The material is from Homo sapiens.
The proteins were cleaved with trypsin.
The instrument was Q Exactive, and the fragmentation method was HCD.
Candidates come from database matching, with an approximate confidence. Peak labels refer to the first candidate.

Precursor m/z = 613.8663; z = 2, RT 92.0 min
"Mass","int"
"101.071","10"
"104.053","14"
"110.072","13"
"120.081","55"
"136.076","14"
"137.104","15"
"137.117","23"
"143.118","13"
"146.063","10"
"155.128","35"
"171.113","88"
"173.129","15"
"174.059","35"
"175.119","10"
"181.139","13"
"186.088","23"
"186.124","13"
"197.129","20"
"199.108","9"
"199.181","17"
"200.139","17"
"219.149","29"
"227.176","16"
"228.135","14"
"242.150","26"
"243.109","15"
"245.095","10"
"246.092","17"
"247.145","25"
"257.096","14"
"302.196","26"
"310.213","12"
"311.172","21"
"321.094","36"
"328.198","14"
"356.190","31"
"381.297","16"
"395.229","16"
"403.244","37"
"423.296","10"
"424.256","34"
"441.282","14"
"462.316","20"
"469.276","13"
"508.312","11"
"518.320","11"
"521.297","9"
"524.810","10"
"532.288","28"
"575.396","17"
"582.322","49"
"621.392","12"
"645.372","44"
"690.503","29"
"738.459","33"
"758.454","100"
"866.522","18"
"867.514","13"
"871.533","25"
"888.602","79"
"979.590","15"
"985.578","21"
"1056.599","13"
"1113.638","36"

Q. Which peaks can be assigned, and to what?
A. y(1) (155.13) | y(2) (302.20) | y(3) (403.24) | y(4) (532.29) | y(5) (645.37) | y(6) (758.45) | y(7) (871.53) | y(8) (985.58) | y(10) (1113.64) | b(2) (171.11) | b(3) (242.15) | b(4) (356.19) | b(5) (469.28) | y(1)-H2O (137.12) | a(2) (143.12) | a(4) (328.20) | a(5) (441.28) | int(GAN) (243.11) | imm(F) (120.08)

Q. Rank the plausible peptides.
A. {"LGANILLETFK[+8.0142]": "confident"}

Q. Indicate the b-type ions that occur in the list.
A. b2, b3, b4 and b5.

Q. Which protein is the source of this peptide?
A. Fanconi anemia group I protein (FANCI, Q9NVI1), residues 421 to 431.

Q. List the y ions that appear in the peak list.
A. y1, y2, y3, y4, y5, y6, y7, y8 and y10.